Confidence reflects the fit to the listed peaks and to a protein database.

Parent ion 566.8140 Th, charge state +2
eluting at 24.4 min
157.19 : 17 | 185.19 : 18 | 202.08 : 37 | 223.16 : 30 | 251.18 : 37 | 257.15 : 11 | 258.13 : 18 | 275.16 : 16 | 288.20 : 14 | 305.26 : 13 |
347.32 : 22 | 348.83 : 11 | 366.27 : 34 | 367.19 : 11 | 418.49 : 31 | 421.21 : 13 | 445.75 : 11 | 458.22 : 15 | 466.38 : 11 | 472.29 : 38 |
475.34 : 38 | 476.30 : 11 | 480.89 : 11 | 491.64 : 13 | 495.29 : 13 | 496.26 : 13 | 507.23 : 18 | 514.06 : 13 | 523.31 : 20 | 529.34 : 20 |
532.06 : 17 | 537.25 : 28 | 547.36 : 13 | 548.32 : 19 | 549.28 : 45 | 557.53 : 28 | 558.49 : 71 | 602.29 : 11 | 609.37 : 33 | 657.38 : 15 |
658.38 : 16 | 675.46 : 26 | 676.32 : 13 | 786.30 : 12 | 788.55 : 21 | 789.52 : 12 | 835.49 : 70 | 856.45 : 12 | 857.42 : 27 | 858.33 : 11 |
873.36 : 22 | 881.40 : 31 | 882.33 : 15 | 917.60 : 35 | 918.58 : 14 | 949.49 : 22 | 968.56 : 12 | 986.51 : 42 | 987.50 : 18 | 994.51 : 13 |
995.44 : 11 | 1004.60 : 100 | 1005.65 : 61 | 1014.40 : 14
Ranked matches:
  KSEIQAESLK - 99%
Modified residues: none; Calculated mass: 1131.6136 Da; Precursor mass error: -0.1 ppm; Matched intensity: 30%; Backbone bonds with an ion: 8 of 9; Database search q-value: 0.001; Precursor neutral mass: 1131.613 Da; Stretches of unproven order: S8-L9
Fragment matches: y3 347.32 | y5 547.36 | y6 675.46 | y7 788.55 | y8 917.60 | y9 1004.60 | b6 657.38 | b9 986.51 | y5-H2O 529.34 | y6-NH3 658.38 | b8-NH3 856.45 | b9-H2O 968.56 | y6 M+1 676.32 | y7 M+1 789.52 | y8 M+1 918.58 | b9 M+1 987.50 | y9 M+1 1005.65

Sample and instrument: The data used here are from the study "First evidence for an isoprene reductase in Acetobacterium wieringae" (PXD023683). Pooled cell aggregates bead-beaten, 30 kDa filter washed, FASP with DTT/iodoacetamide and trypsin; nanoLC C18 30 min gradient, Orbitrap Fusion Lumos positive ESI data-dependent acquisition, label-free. Experimental condition: organism: enrichment culture (Acetobacterium wieringae and Comamonas sp.); material: cells; medium: H2/bicarbonate minimal medium; treatment: isoprene; time: 10 days. Proteins were digested with trypsin. Instrument = Orbitrap Fusion Lumos; fragmentation = HCD. The fragment scans are low resolution (about ±0.5 m/z).